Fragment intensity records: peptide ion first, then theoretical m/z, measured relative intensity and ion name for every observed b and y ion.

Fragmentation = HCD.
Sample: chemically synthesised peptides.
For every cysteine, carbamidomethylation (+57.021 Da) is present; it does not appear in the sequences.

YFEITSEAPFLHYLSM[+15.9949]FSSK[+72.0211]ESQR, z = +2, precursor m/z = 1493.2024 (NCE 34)
mz=175.119 int=29 <y1>
mz=303.178 int=10 <y2>
mz=311.139 int=85 <b2>
mz=390.210 int=38 <y3>
mz=440.182 int=100 <b3>
mz=519.252 int=11 <y4>
mz=553.266 int=9 <b4>
mz=654.313 int=9 <b5>
mz=719.368 int=20 <y5>
mz=806.400 int=36 <y6>
mz=893.432 int=28 <y7>
mz=941.425 int=5 <b8>
mz=1022.993 int=5 <y16++>
mz=1038.478 int=5 <b9>
mz=1040.501 int=32 <y8>
mz=1058.512 int=4 <y17++>
mz=1185.546 int=5 <b10>
mz=1274.568 int=16 <y10>
mz=1298.601 int=4 <b21++>
mz=1298.630 int=4 <b11>
mz=1387.652 int=14 <y11>
mz=1435.689 int=16 <b12>
mz=1550.716 int=13 <y12>
mz=1598.753 int=7 <b13>
mz=1687.774 int=12 <y13>
mz=1711.837 int=6 <b14>

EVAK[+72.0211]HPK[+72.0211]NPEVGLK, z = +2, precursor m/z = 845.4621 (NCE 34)
mz=147.113 int=23 <y1>
mz=229.118 int=10 <b2>
mz=260.197 int=11 <y2>
mz=300.155 int=4 <b3>
mz=317.218 int=28 <y3>
mz=416.287 int=27 <y4>
mz=500.271 int=14 <b4>
mz=524.775 int=5 <b8++>
mz=527.301 int=7 <y9++>
mz=573.301 int=2 <b9++>
mz=595.830 int=16 <y10++>
mz=637.330 int=30 <b5>
mz=637.822 int=4 <b10++>
mz=642.382 int=31 <y6>
mz=687.357 int=3 <b11++>
mz=695.888 int=5 <y11++>
mz=731.407 int=12 <y12++>
mz=756.425 int=14 <y7>
mz=772.409 int=5 <b13++>
mz=934.499 int=7 <b7>
mz=956.541 int=7 <y8>
mz=1048.542 int=20 <b8>
mz=1053.594 int=100 <y9>
mz=1145.595 int=3 <b9>
mz=1190.653 int=20 <y10>
mz=1274.638 int=13 <b10>
mz=1373.706 int=6 <b11>
mz=1390.769 int=4 <y11>
mz=1430.727 int=9 <b12>
mz=1543.812 int=3 <b13>

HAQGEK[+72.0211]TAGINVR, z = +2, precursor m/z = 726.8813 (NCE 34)
mz=175.119 int=21 <y1>
mz=209.103 int=100 <b2>
mz=274.187 int=22 <y2>
mz=337.162 int=11 <b3>
mz=388.230 int=9 <y3>
mz=394.183 int=3 <b4>
mz=501.314 int=3 <y4>
mz=523.226 int=7 <b5>
mz=558.336 int=15 <y5>
mz=629.373 int=14 <y6>
mz=658.352 int=2 <y12++>
mz=723.342 int=6 <b6>
mz=730.421 int=23 <y7>
mz=824.390 int=3 <b7>
mz=895.427 int=3 <b8>
mz=930.537 int=21 <y8>
mz=952.448 int=5 <b9>
mz=1059.579 int=11 <y9>
mz=1065.532 int=4 <b10>
mz=1116.601 int=68 <y10>
mz=1179.575 int=3 <b11>
mz=1244.659 int=89 <y11>
mz=1278.644 int=2 <b12>
mz=1315.696 int=56 <y12>

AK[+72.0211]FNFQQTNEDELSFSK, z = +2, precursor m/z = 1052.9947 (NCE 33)
mz=147.113 int=17 <y1>
mz=234.145 int=35 <y2>
mz=272.160 int=100 <b2>
mz=381.213 int=25 <y3>
mz=419.229 int=27 <b3>
mz=468.245 int=52 <y4>
mz=533.272 int=6 <b4>
mz=581.329 int=21 <y5>
mz=680.340 int=11 <b5>
mz=710.372 int=18 <y6>
mz=825.399 int=19 <y7>
mz=936.426 int=6 <b15++>
mz=954.441 int=10 <y8>
mz=1068.484 int=14 <y9>
mz=1151.548 int=5 <b9>
mz=1169.532 int=26 <y10>
mz=1280.591 int=12 <b10>
mz=1297.591 int=10 <y11>
mz=1425.649 int=5 <y12>
mz=1572.718 int=7 <y13>
mz=1686.761 int=3 <y14>
mz=1833.829 int=3 <y15>

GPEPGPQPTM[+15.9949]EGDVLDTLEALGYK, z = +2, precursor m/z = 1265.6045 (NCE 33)
mz=147.113 int=36 <y1>
mz=155.081 int=61 <b2>
mz=284.124 int=30 <b3>
mz=310.176 int=35 <y2>
mz=367.198 int=100 <y3>
mz=480.282 int=62 <y4>
mz=551.319 int=78 <y5>
mz=663.310 int=58 <b7>
mz=680.361 int=23 <y6>
mz=894.493 int=75 <y8>
mz=934.453 int=23 <y17++>
mz=1009.520 int=54 <y9>
mz=1047.009 int=24 <y19++>
mz=1122.604 int=45 <y10>
mz=1124.046 int=43 <y21++>
mz=1221.672 int=25 <y11>
mz=1309.536 int=21 <b13>
mz=1867.899 int=36 <y17>

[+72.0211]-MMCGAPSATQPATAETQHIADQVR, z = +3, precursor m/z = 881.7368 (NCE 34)
mz=175.119 int=25 <y1>
mz=274.187 int=3 <y2>
mz=402.246 int=19 <y3>
mz=517.273 int=6 <y4>
mz=588.310 int=21 <y5>
mz=684.847 int=5 <y12++>
mz=701.394 int=11 <y6>
mz=768.892 int=32 <y14++>
mz=838.453 int=18 <y7>
mz=966.512 int=7 <y8>
mz=1011.006 int=33 <y19++>
mz=1067.559 int=21 <y9>
mz=1196.602 int=14 <y10>
mz=1267.639 int=17 <y11>
mz=1368.687 int=18 <y12>
mz=1439.724 int=9 <y13>
mz=1536.776 int=100 <y14>

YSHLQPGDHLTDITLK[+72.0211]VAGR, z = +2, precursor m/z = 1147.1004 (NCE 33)
mz=175.119 int=6 <y1>
mz=232.140 int=3 <y2>
mz=303.178 int=6 <y3>
mz=388.162 int=61 <b3>
mz=402.246 int=7 <y4>
mz=501.246 int=31 <b4>
mz=602.362 int=7 <y5>
mz=629.304 int=32 <b5>
mz=715.446 int=5 <y6>
mz=816.494 int=7 <y7>
mz=832.952 int=15 <y15++>
mz=898.405 int=5 <b8>
mz=929.578 int=25 <y8>
mz=1022.053 int=9 <y18++>
mz=1035.464 int=2 <b9>
mz=1044.605 int=6 <y9>
mz=1145.652 int=17 <y10>
mz=1258.737 int=11 <y11>
mz=1364.623 int=5 <b12>
mz=1395.795 int=33 <y12>
mz=1510.822 int=3 <y13>
mz=1567.844 int=7 <y14>
mz=1664.897 int=100 <y15>
mz=1792.955 int=5 <y16>
mz=1906.039 int=5 <y17>

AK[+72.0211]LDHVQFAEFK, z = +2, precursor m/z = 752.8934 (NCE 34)
mz=147.113 int=100 <y1>
mz=272.160 int=21 <b2>
mz=294.181 int=12 <y2>
mz=385.245 int=8 <b3>
mz=617.317 int=6 <y10++>
mz=864.457 int=7 <b7>
mz=1005.515 int=7 <y8>
mz=1011.526 int=5 <b8>
mz=1082.563 int=8 <b9>
mz=1120.542 int=13 <y9>
mz=1233.626 int=7 <y10>

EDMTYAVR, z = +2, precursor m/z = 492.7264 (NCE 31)
mz=175.119 int=51 <y1>
mz=245.077 int=33 <b2>
mz=254.648 int=1 <y4++>
mz=274.187 int=20 <y2>
mz=305.171 int=9 <y5++>
mz=345.224 int=81 <y3>
mz=370.692 int=2 <y6++>
mz=376.117 int=2 <b3>
mz=477.165 int=1 <b4>
mz=508.288 int=100 <y4>
mz=609.336 int=83 <y5>
mz=640.228 int=1 <b5>
mz=711.265 int=1 <b6>
mz=740.376 int=35 <y6>
mz=855.403 int=8 <y7>

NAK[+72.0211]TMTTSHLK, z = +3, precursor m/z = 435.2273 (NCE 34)
mz=147.113 int=46 <y1>
mz=186.087 int=16 <b2>
mz=260.197 int=50 <y2>
mz=293.171 int=5 <y5++>
mz=309.649 int=6 <b5++>
mz=386.203 int=56 <b3>
mz=397.256 int=51 <y3>
mz=409.215 int=7 <y7++>
mz=484.288 int=52 <y4>
mz=487.251 int=31 <b4>
mz=579.285 int=27 <b10++>
mz=585.336 int=62 <y5>
mz=618.292 int=74 <b5>
mz=686.383 int=100 <y6>
mz=817.424 int=32 <y7>
mz=918.471 int=31 <y8>

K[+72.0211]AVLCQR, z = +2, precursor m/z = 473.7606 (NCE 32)
mz=175.119 int=32 <y1>
mz=272.160 int=100 <b2>
mz=303.178 int=19 <y2>
mz=338.184 int=1 <y5++>
mz=371.229 int=78 <b3>
mz=484.313 int=2 <b4>
mz=576.292 int=1 <y4>
mz=675.361 int=1 <y5>

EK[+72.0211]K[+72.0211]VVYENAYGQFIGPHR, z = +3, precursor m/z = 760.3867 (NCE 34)
mz=175.119 int=28 <y1>
mz=233.630 int=2 <y4++>
mz=290.172 int=2 <y5++>
mz=312.178 int=4 <y2>
mz=330.166 int=16 <b2>
mz=363.706 int=2 <y6++>
mz=364.713 int=3 <b5++>
mz=409.231 int=18 <y3>
mz=446.245 int=4 <b6++>
mz=456.246 int=2 <y8++>
mz=466.252 int=75 <y4>
mz=530.282 int=19 <b3>
mz=537.778 int=2 <y9++>
mz=579.336 int=32 <y5>
mz=603.306 int=2 <b9++>
mz=629.350 int=12 <b4>
mz=694.839 int=4 <y12++>
mz=726.405 int=39 <y6>
mz=728.419 int=16 <b5>
mz=776.371 int=7 <y13++>
mz=777.378 int=4 <b12++>
mz=825.905 int=4 <y14++>
mz=854.463 int=16 <y7>
mz=875.439 int=4 <y15++>
mz=891.482 int=8 <b6>
mz=911.485 int=100 <y8>
mz=1020.525 int=7 <b7>
mz=1074.548 int=57 <y9>
mz=1075.555 int=37 <y17++>
mz=1145.585 int=32 <y10>
mz=1205.605 int=6 <b9>
mz=1259.628 int=45 <y11>
mz=1388.671 int=11 <y12>
mz=1551.734 int=11 <y13>
mz=1553.748 int=4 <b12>
mz=1650.802 int=5 <y14>

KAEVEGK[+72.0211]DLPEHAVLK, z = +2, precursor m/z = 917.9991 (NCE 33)
mz=147.113 int=15 <y1>
mz=200.139 int=13 <b2>
mz=260.197 int=30 <y2>
mz=329.182 int=31 <b3>
mz=359.265 int=32 <y3>
mz=428.250 int=32 <b4>
mz=430.302 int=23 <y4>
mz=511.287 int=3 <y9++>
mz=557.293 int=30 <b5>
mz=567.361 int=26 <y5>
mz=614.314 int=7 <b6>
mz=639.856 int=4 <y11++>
mz=696.404 int=5 <y6>
mz=703.352 int=90 <b12++>
mz=704.378 int=5 <y12++>
mz=738.870 int=100 <b13++>
mz=788.404 int=67 <b14++>
mz=793.457 int=72 <y7>
mz=814.430 int=18 <b7>
mz=818.433 int=10 <y14++>
mz=844.946 int=21 <b15++>
mz=853.952 int=10 <y15++>
mz=906.541 int=43 <y8>
mz=929.457 int=49 <b8>
mz=1021.568 int=35 <y9>
mz=1042.542 int=45 <b9>
mz=1221.684 int=12 <y10>
mz=1268.637 int=43 <b11>
mz=1278.705 int=62 <y11>
mz=1405.696 int=14 <b12>
mz=1407.748 int=44 <y12>
mz=1476.733 int=19 <b13>
mz=1506.816 int=21 <y13>
mz=1575.801 int=10 <b14>
mz=1635.859 int=9 <y14>
mz=1706.896 int=9 <y15>